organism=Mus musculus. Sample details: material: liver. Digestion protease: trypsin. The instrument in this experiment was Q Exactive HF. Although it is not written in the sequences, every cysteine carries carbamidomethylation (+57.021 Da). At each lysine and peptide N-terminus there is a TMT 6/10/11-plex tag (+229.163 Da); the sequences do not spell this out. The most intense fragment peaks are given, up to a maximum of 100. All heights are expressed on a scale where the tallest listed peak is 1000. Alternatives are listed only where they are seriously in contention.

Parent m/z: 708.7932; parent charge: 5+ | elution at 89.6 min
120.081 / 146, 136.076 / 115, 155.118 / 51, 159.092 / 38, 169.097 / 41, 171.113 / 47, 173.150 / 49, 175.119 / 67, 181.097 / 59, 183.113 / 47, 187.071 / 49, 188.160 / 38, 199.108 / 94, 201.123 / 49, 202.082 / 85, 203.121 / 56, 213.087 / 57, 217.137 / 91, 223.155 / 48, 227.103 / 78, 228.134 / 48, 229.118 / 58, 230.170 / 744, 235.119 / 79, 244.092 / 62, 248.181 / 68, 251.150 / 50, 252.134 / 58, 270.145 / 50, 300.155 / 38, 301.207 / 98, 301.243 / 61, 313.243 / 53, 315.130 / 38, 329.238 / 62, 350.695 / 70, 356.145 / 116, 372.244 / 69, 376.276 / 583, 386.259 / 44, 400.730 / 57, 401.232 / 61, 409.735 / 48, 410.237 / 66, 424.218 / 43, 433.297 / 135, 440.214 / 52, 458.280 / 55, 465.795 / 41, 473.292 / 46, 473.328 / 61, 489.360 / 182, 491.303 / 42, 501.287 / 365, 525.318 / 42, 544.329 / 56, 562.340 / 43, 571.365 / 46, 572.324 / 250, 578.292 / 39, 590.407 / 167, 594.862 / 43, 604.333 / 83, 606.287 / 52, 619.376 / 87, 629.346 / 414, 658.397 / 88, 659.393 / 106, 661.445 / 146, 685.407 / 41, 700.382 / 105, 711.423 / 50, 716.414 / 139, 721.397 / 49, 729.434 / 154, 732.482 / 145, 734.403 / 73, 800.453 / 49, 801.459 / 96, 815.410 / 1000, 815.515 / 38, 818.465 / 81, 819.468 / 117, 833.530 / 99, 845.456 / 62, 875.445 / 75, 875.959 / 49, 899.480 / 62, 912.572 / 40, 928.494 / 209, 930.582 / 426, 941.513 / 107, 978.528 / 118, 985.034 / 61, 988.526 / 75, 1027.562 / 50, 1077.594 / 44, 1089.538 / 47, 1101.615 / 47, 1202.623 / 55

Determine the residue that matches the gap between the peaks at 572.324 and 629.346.
Delta = 57.022; match: glycine (G) (residue mass 57.021).

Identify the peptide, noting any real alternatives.
AAEAGADLVMLDNFKPEELHPTAATLK
Estimated probability: 99%

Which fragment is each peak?
* 815.410 = b_7
* 230.170 = whole tag
* 376.276 = y_1
* 930.582 = y_7
* 629.346 = b_5
* 501.287 = b_3
* 572.324 = b_4
* 928.494 = b_8
* 489.360 = y_2
* 590.407 = y_3
* 120.081 = imm F
* 661.445 = y_4
* 732.482 = y_5
* 356.145 = int PEE
* 700.382 = b_6
* 833.530 = y_6
* 301.207 = b_1
* 199.108 = int PT
* 619.376 = int NFK
* 235.119 = int HP
* 227.103 = int PE
* 734.403 = int DNFK
* 372.244 = b_2
* 244.092 = int GAD
* 181.097 = int PT-H2O
* 229.118 = int DL
* 252.134 = int PTA-H2O
* 544.329 = a_4
* 606.287 = int PEELH
* 251.150 = int LH
* 1027.562 = b_9
* 270.145 = int PTA
* 201.123 = int DL-CO
* 187.071 = int AD
* 223.155 = int LH-CO
* 171.113 = int PT-CO
* 473.292 = a_3
* 525.318 = y_8-H2O++
* 465.795 = y_7++
* 912.572 = y_7-H2O
* 815.515 = y_6-H2O
* 315.130 = int AGAD
* 300.155 = int ADL

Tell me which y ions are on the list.
y1, y2, y3, y4, y5, y6 and y7.

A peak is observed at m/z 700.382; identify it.
Peak at m/z 700.382, assigned b_6: the first 6 residues (AAEAGA), charge 1+.